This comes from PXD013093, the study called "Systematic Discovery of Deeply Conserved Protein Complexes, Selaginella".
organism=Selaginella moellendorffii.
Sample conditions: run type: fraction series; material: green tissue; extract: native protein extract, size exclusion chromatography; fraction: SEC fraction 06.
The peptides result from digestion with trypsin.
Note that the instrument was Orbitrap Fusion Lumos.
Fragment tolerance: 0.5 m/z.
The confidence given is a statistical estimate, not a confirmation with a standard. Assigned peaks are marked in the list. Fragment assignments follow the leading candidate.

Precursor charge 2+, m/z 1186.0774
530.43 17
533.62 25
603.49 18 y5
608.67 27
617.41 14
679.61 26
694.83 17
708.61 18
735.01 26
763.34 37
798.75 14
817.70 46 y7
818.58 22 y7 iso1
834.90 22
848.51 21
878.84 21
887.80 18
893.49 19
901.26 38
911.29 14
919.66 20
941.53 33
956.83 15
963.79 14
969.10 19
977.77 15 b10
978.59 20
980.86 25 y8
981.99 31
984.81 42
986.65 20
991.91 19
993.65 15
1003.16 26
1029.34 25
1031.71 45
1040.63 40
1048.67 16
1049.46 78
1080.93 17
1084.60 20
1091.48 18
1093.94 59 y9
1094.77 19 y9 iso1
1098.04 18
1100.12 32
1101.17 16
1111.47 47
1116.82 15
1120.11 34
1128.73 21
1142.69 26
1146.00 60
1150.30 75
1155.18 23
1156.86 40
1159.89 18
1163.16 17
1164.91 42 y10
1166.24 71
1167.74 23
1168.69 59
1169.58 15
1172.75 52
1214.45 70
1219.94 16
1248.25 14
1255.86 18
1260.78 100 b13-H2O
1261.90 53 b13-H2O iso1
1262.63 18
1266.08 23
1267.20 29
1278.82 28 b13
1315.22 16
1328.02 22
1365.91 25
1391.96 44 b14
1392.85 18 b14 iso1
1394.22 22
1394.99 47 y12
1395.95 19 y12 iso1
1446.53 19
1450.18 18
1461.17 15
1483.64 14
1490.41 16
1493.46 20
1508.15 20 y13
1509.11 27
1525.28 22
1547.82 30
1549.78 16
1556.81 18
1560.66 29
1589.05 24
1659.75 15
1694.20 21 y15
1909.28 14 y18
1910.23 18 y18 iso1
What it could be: {"(ac)-GESFSGAGELETALYTLEDVLK": "99%"}
Molecular formula: C105H163N23O39; Calculated mass: 2370.1479 Da; Precursor error: -3.2 ppm; Share of listed intensity explained: 23%; Protein match: Cytochrome b5 heme-binding domain-containing protein (SELMODRAFT_148632, D8RNK1); Position in protein: 2-23; Protein's organism: Selaginella moellendorffii; Observed mass: 2370.140 Da; Order not fixed by the main ion series: G1-F4, S5-A7, G8-E9, E11-T12, T16-L17, E18-K22